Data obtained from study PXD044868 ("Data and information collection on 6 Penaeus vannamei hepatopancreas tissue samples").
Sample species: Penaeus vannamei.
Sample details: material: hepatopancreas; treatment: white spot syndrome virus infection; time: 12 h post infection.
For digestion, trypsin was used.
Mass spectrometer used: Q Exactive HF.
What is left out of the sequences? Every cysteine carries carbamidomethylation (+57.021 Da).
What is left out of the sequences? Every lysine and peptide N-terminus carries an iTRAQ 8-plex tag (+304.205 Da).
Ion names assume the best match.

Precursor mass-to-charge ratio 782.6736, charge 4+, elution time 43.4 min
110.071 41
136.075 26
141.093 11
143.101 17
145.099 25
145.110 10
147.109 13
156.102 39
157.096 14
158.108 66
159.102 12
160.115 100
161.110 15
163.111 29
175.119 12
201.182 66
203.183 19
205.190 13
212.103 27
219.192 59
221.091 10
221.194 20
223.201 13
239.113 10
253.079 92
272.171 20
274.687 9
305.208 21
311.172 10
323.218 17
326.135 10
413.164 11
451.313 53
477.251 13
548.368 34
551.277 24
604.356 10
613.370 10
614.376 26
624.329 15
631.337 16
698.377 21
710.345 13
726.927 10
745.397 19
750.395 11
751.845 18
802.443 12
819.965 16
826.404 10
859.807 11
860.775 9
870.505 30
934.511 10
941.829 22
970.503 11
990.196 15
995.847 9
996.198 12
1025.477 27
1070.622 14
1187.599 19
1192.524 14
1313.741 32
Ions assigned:
y1 451.313
y2 548.368
y2²⁺ 274.687
y9²⁺ 726.927
y11²⁺ 819.965
y16³⁺ 859.807
b2 551.277
b5²⁺ 631.337
b7²⁺ 745.397
b16³⁺ 860.775
imm(Y) 136.075
First choice: MDYKDIDGEERPVLYFPK
Confidence in the match: about even
Neutral mass: 3126.665 Da